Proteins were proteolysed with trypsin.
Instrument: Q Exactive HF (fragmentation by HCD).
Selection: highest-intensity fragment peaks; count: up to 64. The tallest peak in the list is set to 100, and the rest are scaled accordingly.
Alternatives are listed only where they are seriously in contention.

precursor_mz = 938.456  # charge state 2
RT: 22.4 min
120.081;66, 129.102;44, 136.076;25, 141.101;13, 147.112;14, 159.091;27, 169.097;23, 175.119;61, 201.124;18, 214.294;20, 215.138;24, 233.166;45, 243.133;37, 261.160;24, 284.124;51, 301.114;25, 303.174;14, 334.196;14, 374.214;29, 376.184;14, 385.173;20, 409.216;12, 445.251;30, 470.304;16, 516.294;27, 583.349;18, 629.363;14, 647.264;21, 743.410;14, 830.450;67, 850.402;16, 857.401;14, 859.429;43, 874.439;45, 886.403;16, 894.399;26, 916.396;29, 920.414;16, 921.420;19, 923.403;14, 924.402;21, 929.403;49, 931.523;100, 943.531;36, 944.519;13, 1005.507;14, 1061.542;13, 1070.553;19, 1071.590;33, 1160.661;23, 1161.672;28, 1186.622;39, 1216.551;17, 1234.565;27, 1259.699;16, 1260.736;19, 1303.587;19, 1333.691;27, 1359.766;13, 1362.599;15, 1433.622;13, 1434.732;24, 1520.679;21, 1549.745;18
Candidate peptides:
#1 SAPADTFDQLSNLAAAQR (prob. 90%)
Intensity explained: 38%; Bonds covered: 15 of 17; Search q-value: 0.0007; Precursor neutral mass: 1874.897 Da; Residues whose order the peaks leave open: S1-A2, P3-A4
Assignments:
120.081;66 imm(F), 129.102;44 ?, 136.076;25 ?, 141.101;13 ?, 147.112;14 ?, 159.091;27 ?, 169.097;23 ?, 175.119;61 y1, 201.124;18 ?, 214.294;20 ?, 215.138;24 ?, 233.166;45 ?, 243.133;37 ?, 261.160;24 ?, 284.124;51 PAD internal, 301.114;25 ?, 303.174;14 y2, 334.196;14 ?, 374.214;29 y3, 376.184;14 ?, 385.173;20 PADT internal, 409.216;12 ?, 445.251;30 y4, 470.304;16 ?, 516.294;27 y5, 583.349;18 ?, 629.363;14 y6, 647.264;21 PADTFD internal, 743.410;14 y7, 830.450;67 y8, 850.402;16 ?, 857.401;14 ?, 859.429;43 y16^2, 874.439;45 ?, 886.403;16 ?, 894.399;26 ?, 916.396;29 ?, 920.414;16 ?, 921.420;19 ?, 923.403;14 ?, 924.402;21 ?, 929.403;49 ?, 931.523;100 ?, 943.531;36 y9, 944.519;13 ?, 1005.507;14 ?, 1061.542;13 ?, 1070.553;19 ?, 1071.590;33 y10, 1160.661;23 ?, 1161.672;28 ?, 1186.622;39 y11, 1216.551;17 ?, 1234.565;27 ?, 1259.699;16 ?, 1260.736;19 ?, 1303.587;19 ?, 1333.691;27 y12, 1359.766;13 ?, 1362.599;15 ?, 1433.622;13 ?, 1434.732;24 y13, 1520.679;21 ?, 1549.745;18 y14